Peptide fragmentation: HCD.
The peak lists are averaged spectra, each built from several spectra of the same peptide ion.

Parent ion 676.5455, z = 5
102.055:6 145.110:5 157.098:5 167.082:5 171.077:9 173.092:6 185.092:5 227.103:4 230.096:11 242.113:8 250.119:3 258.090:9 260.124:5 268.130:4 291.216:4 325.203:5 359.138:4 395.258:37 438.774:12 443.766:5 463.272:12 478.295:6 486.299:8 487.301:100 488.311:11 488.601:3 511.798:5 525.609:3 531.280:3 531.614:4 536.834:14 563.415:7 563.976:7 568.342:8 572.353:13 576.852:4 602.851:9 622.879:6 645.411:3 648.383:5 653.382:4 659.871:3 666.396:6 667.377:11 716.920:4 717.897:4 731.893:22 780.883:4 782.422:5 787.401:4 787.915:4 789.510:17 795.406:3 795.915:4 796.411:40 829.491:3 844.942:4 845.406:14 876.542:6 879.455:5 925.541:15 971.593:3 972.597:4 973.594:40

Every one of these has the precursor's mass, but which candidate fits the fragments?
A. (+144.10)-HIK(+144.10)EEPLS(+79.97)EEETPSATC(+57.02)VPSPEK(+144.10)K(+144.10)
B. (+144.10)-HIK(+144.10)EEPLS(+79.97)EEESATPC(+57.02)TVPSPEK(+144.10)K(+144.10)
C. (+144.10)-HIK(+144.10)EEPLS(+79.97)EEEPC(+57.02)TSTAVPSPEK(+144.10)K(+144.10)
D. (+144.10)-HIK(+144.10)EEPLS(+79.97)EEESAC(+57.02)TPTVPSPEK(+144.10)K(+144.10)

Answer: C
The counts of b and y ions that match are 18 for A, 18 for B, 21 for C and 17 for D.

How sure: firm, 99%
Matched peaks:
- 102.055: E immonium
- 145.110: whole tag
- 157.098: int PS-CO
- 167.082: int PS-H2O
- 173.092: int TA
- 185.092: int PS
- 227.103: int EP
- 230.096: int PC(+57.02)-CO
- 242.113: int STA-H2O
- 258.090: int PC(+57.02)
- 260.124: int STA
- 291.216: y1
- 325.203: y6³⁺
- 359.138: int PC(+57.02)T
- 395.258: b2
- 438.774: y5²⁺
- 463.272: b5²⁺
- 487.301: y6²⁺
- 511.798: b6²⁺
- 536.834: y7²⁺
- 563.415: y2
- 563.976: y13³⁺
- 568.342: b7²⁺
- 572.353: y8²⁺
- 602.851: b8-H3PO4²⁺
- 622.879: y9²⁺
- 666.396: y10²⁺
- 667.377: b9-H3PO4²⁺
- 716.920: y11²⁺
- 731.893: b10-H3PO4²⁺
- 780.883: b10²⁺
- 789.510: y4
- 796.411: b11-H3PO4²⁺
- 844.942: b12-H3PO4²⁺
- 845.406: b11²⁺
- 876.542: y5
- 925.541: b5
- 973.594: y6